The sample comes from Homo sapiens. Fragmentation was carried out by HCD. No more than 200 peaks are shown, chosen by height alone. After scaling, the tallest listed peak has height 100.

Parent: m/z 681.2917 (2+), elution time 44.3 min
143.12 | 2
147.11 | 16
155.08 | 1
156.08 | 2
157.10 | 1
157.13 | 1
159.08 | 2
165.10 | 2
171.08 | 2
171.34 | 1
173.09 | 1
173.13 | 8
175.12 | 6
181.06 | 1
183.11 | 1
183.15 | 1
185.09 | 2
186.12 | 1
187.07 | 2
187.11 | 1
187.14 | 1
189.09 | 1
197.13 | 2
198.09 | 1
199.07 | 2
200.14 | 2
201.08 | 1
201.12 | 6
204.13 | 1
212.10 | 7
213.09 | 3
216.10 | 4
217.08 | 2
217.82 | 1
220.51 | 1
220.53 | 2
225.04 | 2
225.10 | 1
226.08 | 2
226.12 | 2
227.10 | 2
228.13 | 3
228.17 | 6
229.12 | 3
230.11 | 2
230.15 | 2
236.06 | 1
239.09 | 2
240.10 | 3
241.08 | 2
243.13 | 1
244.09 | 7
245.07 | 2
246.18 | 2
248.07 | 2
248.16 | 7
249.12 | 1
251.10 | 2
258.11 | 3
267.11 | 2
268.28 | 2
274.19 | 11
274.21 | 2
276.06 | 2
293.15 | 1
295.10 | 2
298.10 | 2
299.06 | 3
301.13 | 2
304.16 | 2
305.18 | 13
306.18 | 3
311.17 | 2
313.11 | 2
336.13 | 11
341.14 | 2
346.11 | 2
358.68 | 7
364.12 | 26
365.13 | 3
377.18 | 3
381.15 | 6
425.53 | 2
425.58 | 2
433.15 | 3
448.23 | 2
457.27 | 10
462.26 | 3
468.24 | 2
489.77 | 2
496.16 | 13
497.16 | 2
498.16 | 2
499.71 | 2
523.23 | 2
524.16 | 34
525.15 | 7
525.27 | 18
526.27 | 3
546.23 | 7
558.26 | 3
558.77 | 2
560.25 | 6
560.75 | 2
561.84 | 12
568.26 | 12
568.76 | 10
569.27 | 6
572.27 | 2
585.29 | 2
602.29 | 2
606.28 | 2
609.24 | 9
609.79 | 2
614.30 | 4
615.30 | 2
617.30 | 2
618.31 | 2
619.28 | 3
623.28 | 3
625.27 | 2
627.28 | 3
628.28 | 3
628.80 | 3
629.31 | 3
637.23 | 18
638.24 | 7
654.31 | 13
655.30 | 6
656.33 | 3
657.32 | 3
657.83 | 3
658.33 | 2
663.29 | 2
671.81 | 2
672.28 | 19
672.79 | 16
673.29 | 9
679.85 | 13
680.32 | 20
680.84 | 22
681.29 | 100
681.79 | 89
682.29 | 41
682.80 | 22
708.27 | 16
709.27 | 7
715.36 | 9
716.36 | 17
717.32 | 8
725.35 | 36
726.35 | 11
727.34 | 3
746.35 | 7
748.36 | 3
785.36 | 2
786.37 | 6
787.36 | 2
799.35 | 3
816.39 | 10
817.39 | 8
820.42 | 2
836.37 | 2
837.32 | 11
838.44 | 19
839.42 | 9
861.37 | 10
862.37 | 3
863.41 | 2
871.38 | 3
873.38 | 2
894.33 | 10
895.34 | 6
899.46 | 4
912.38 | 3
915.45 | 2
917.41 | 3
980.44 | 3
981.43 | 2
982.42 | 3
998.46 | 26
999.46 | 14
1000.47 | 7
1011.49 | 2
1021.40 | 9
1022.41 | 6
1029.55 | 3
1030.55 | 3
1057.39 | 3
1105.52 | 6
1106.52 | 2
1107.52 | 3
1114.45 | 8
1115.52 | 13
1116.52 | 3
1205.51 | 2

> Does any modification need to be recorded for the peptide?
Yep: cyclisation to pyroglutamate on the N-terminus and carbamidomethylation on C4.

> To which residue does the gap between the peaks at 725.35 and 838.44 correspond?
Spacing 113.09 -> leucine or isoleucine (L/I), residue mass 113.08.

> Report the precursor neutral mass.
1360.569 Da [(m/z − 1.00728) × 2].

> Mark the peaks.
y1: 147.11
y2: 248.16
y3: 305.18
y4: 468.24
y5: 525.27
y6: 654.31
y7: 725.35
y8: 838.44
y9: 998.46
y10(2+): 568.26
b3: 364.12
b4: 524.16
b5: 637.23
b6: 708.27
b7: 837.32
b8: 894.33
b9: 1057.39
y2-H2O: 230.15
y8-H2O: 820.42
y9-H2O: 980.44
y9-NH3: 981.43
b3-H2O: 346.11
a2: 199.07
a3: 336.13
a4: 496.16
parent-H2O(2+): 672.28
parent(2+): 681.29
int GT: 159.08
int EG: 187.07
int AEG-H2O: 240.10
int AEG: 258.11
y3 M+1: 306.18
b3 M+1: 365.13
a4 M+1: 497.16
b4 M+1: 525.15
y5 M+1: 526.27
y10(2+) M+1: 568.76
y10(2+) M+2: 569.27
b5 M+1: 638.24
parent-H2O(2+) M+1: 672.79
parent-H2O(2+) M+2: 673.29
parent(2+) M+1: 681.79
parent(2+) M+2: 682.29
parent(2+) M+3: 682.80
b6 M+1: 709.27
y7 M+1: 726.35
b8 M+1: 895.34
y9 M+1: 999.46
y9 M+2: 1000.47

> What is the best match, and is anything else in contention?
[Gln->pyro-Glu]-QDHC[Carbamidomethyl]LAEGYGTK (99%)

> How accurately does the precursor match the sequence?
Against the calculated m/z of 681.2932, the error is -2.1 ppm.